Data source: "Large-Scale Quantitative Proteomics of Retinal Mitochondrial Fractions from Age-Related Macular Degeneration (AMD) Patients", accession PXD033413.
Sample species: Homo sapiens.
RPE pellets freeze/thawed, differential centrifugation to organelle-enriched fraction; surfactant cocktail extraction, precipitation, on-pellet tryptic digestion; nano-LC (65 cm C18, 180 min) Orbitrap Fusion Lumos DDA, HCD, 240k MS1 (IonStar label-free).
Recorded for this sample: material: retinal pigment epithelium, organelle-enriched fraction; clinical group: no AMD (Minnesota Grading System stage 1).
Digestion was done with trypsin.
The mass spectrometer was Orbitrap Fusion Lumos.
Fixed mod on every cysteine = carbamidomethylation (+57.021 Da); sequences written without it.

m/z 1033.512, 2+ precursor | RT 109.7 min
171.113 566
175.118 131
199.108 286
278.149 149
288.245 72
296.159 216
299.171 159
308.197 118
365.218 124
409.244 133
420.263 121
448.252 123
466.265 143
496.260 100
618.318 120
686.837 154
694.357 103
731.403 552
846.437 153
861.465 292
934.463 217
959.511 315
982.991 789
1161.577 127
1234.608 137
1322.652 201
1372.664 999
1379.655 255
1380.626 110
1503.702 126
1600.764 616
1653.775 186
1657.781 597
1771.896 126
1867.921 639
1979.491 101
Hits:
1) TPPLGPMPNSDIDLSNLER: 99%
PTMs: none
Chemical formula: C88H144N24O31S
Calculated mass: 2065.0150 Da
Matched intensity: 81%
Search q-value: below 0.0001
Protein match: Large ribosomal subunit protein mL38 (MRPL38, Q96DV4)
Protein positions: 29-47
Protein's organism: Homo sapiens
Measured neutral mass: 2065.009 Da
Order not shown by the fragments: P8-N9, S10-D11, S15-E18
Assignments: 175.118: y1, 618.318: y5, 731.403: y6, 846.437: y7, 959.511: y8, 1161.577: y10, 1372.664: y12, 686.837: y12^2+, 1503.702: y13, 1600.764: y14, 1657.781: y15, 1867.921: y17, 934.463: y17^2+, 982.991: y18^2+, 199.108: b2, 296.159: b3, 409.244: b4, 466.265: b5, 694.357: b7, 278.149: b3-H2O, 448.252: b5-H2O, 171.113: a2, 308.197: int. PPL, 365.218: int. PPLG, 496.260: int. PLGPM